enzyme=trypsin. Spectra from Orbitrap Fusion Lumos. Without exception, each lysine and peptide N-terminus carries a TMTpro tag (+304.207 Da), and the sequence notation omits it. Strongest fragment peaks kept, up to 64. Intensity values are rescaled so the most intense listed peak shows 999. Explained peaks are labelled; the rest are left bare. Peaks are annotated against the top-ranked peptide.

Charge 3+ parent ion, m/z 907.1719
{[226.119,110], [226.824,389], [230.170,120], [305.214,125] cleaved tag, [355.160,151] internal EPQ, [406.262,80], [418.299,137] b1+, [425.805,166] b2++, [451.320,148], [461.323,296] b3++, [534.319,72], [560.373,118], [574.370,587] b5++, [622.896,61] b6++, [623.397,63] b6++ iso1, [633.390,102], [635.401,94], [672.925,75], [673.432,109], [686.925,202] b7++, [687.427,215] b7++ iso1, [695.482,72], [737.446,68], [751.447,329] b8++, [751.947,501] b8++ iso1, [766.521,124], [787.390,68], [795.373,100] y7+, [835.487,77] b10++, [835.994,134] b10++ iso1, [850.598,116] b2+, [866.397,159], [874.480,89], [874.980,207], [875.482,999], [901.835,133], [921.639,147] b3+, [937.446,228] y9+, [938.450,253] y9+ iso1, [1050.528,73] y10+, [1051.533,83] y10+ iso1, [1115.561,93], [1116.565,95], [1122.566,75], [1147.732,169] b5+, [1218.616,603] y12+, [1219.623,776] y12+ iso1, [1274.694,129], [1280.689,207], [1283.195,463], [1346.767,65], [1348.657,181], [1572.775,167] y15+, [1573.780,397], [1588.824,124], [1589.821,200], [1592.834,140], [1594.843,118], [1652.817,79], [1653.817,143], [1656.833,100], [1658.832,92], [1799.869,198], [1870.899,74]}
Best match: LKAPEPQEPALAANSQSFGR
Certainty: high, 99%
Modified residues: only the fixed ones
Monoisotopic mass: 2718.4950 Da
Error: -0.4 ppm
Explained intensity: 48%
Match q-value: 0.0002
Observed mass: 2718.494 Da
Order taken from the database: P4-E5, P9-A10, N14-R20